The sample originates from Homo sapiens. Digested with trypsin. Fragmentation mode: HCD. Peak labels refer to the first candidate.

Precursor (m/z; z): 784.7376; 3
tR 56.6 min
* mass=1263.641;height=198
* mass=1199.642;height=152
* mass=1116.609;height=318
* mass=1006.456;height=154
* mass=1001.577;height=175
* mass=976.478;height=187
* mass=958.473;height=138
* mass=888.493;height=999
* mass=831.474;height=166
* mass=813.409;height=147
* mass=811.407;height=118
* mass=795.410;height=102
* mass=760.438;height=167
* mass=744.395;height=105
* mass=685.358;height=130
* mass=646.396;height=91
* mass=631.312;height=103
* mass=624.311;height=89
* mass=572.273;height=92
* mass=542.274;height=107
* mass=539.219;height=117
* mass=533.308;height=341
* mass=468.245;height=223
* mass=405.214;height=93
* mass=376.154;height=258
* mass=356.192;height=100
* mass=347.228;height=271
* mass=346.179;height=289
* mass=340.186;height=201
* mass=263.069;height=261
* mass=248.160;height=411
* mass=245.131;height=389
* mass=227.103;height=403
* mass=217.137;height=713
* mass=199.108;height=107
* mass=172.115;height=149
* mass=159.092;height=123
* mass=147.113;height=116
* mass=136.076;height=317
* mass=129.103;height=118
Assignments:
ion	m/z
y1	147.113
y2	248.160
y3	347.228
y4	533.308
y5	646.396
y6	760.438
y7	831.474
y8	888.493
y9	1001.577
y10	1116.609
y11	1263.641
b2	245.131
b3	346.179
b5	572.273
b6	685.358
b8	976.478
y1-18	129.103
y11-64	1199.642
b7-18	795.410
b8-18	958.473
a2	217.137
TP internal	199.108
PE internal	227.103
M[Oxidation]D internal	263.069
PEI internal	340.186
LGAN internal	356.192
LM[Oxidation]D internal	376.154
IQY internal	405.214
PEIQ internal	468.245
YLM[Oxidation]D internal	539.219
PEIQY internal	631.312
PEIQYL internal	744.395
Imm-Y	136.076
Imm-W	159.092
Candidate sequences:
1. MLTPEIQYLM[Oxidation]DLGANLWVTK - 99%
Mods: oxidation on M10
Molecular formula: C107H170N24O31S2
Theoretical neutral mass: 2351.1905 Da
Precursor error: +0.2 ppm
Bond coverage: 16 of 19
Protein's organism: Homo sapiens
Residues the ladder does not order: M1-L2, P4-E5, Q7-Y8